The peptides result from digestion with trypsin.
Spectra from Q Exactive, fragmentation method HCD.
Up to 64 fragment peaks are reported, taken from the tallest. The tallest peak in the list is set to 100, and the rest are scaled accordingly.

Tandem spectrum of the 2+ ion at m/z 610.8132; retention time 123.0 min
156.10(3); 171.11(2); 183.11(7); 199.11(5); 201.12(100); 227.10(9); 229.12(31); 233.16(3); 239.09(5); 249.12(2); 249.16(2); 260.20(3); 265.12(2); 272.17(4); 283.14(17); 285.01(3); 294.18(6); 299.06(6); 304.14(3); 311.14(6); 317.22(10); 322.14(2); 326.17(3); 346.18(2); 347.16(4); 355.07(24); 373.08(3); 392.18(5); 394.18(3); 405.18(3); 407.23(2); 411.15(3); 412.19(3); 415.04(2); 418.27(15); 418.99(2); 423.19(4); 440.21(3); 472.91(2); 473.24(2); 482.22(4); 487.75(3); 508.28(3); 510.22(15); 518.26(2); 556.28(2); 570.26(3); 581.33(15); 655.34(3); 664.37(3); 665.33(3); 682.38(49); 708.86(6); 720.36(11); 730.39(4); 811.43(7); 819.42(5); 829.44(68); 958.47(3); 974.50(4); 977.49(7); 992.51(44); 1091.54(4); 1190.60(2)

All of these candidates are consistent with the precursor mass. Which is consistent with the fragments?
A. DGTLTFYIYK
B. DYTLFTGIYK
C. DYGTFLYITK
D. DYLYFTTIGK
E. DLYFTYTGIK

The answer is E. Tally of matched b and y ions: 0 for A, 1 for B, 0 for C, 4 for D and 9 for E.

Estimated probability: 99%
Marked peaks:
a2: 201.12
y7: 829.44
y6: 682.38
y8: 992.51
b2: 229.12
internal YF-28: 283.14
y4: 418.27
y5: 581.33
y3: 317.22
y7-18: 811.43
internal YF: 311.14
b3: 392.18
internal TYTG: 423.19
y8-18: 974.50
internal YFT: 412.19
internal YFT-18: 394.18
y6-18: 664.37
y8-18(2+): 487.75
y2: 260.20
internal FT: 249.12
internal YTG: 322.14
internal TY: 265.12
internal GI: 171.11